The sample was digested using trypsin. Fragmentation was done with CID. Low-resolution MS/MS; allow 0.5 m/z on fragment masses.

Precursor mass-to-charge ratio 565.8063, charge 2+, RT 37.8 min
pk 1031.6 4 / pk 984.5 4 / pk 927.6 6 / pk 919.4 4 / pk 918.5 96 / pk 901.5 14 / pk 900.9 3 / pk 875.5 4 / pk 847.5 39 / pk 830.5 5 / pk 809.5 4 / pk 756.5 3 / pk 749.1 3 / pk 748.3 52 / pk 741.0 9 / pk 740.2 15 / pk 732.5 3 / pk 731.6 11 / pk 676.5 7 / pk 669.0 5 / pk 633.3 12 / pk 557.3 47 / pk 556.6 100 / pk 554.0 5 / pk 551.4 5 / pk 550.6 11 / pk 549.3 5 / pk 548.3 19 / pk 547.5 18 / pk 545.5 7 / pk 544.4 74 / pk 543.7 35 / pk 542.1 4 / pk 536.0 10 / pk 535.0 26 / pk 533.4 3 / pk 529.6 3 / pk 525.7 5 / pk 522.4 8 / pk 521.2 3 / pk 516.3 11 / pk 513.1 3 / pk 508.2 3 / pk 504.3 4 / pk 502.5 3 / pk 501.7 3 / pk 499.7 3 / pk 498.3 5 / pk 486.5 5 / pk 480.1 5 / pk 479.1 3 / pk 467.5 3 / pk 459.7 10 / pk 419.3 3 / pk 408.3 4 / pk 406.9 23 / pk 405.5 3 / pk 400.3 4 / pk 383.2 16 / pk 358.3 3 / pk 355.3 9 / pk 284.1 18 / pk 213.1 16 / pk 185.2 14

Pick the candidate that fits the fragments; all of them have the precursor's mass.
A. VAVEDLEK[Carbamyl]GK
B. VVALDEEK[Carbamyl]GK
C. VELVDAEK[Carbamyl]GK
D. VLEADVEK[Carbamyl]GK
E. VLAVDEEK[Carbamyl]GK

The answer is VLAVDEEK[Carbamyl]GK, option E. b and y ions that find a matching peak: 7 for A, 10 for B, 7 for C, 9 for D and 15 for E.

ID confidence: fairly high
Peak annotations:
m/z 556.6: prec-H2O^2
m/z 918.5: y8
m/z 748.3: y6
m/z 847.5: y7
m/z 284.1: b3
m/z 213.1: b2
m/z 383.2: b4
m/z 185.2: a2
m/z 633.3: y5
m/z 516.3: y9^2
m/z 459.7: y8^2
m/z 355.3: a4
m/z 927.6: b8
m/z 498.3: b5
m/z 504.3: y4
m/z 984.5: b9
m/z 919.4: y8 isotope
m/z 1031.6: y9
m/z 749.1: y6 isotope
m/z 358.3: y3-NH3
m/z 756.5: b7